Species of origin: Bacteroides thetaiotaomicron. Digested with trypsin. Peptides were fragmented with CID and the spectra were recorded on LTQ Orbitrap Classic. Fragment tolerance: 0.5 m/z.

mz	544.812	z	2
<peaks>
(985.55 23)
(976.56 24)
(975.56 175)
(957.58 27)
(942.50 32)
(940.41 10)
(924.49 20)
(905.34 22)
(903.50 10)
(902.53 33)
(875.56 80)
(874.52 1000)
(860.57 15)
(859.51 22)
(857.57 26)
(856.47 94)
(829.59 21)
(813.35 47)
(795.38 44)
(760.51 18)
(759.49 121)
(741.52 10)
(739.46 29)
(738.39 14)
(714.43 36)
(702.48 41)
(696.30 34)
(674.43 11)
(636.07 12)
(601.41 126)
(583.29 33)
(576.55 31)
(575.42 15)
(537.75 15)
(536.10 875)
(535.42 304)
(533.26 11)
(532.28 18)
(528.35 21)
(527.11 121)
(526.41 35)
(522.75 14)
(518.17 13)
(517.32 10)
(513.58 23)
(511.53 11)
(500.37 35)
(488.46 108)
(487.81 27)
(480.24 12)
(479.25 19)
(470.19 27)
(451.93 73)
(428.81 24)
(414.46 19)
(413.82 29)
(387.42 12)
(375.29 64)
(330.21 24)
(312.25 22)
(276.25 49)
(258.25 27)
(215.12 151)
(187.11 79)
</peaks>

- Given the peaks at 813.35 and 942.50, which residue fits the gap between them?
  The residue matching the gap of 129.15 is glutamate (E), residue mass 129.04.

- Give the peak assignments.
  {"y2 +EK": 276.25, "y3 +V": 375.29, "y5 +IL": 601.41, "y6 +T": 702.48, "y7 +G": 759.49, "y8 +D": 874.52, "y9 +T": 975.56, "b2 +IT": 215.12, "b3 +D": 330.21, "b7": 714.43, "b8 +V": 813.35, "b9 +E": 942.50, "y2-H2O": 258.25, "y8-H2O": 856.47, "y9-H2O": 957.58, "b3-H2O": 312.25, "a2": 187.11, "y4 or y9²⁺": 488.46, "precursor-H2O²⁺": 536.10, "y7 isotope": 760.51, "y8 isotope": 875.56, "y9 isotope": 976.56}

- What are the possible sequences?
  ITDGTILVEK, confident